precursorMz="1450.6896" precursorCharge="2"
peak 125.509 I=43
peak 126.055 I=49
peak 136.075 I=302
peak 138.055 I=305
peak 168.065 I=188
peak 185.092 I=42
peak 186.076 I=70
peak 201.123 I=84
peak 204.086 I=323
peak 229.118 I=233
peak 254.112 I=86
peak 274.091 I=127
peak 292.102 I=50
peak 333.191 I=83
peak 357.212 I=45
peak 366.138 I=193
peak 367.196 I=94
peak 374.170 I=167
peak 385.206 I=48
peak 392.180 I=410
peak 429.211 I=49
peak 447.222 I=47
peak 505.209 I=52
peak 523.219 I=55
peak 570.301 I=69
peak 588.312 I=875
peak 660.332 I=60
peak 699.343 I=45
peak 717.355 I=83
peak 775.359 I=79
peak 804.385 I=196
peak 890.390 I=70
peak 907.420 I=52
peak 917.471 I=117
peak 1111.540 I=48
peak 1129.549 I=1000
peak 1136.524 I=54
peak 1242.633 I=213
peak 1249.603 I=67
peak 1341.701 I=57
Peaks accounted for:
333.191,y2
588.312,y5
717.355,y6
804.385,y7
917.471,y8
1129.549,y10
1242.633,y11
1341.701,y12
229.118,b2
392.180,b3
523.219,b4
907.420,b8
570.301,y5-H2O
699.343,y6-H2O
1111.540,y10-H2O
374.170,b3-H2O
505.209,b4-H2O
201.123,a2
185.092,internal-PS
385.206,internal-PSSI
660.332,internal-PSSIFQ
136.075,Imm-Y
ID: EVYMPSSIFQDDFVIPDISEPGTWK
ID confidence: 0.99
Modifications: none | Theoretical neutral mass: 2899.3626 Da | Error: +0.7 ppm | Cleavages seen: 12 of 24 | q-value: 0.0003 | Observed mass: 2899.365 Da

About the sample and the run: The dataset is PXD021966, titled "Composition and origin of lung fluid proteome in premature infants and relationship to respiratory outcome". This sample is of Homo sapiens origin. Experimental condition: material: blood plasma; clinical group: intubated premature infant with lung injury. Cleavage enzyme: trypsin. Measured on Q Exactive (HCD).